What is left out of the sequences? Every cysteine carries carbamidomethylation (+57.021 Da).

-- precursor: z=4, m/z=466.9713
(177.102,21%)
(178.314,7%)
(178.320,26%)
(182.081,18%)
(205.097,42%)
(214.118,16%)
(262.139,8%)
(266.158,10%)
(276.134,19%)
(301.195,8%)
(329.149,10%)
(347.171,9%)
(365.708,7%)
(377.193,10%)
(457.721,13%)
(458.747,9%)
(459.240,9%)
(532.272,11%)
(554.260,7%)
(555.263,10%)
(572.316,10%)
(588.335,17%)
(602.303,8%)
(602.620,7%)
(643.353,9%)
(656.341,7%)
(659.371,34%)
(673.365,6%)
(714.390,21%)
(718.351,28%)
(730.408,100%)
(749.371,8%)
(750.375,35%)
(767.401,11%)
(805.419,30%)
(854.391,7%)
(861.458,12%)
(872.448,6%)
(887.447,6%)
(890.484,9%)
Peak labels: 854.39 c15^2 | 377.19 y6-18^2
Candidate: YQMSDAGLLDHSDTRR
Estimated confidence: 60%
Could also be: something unlisted, probability 40%
Precursor neutral mass: 1863.856 Da

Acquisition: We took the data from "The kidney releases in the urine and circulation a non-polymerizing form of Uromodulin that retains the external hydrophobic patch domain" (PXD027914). Proteins were subjected to digestion with trypsin. Fragmentation = EThcD.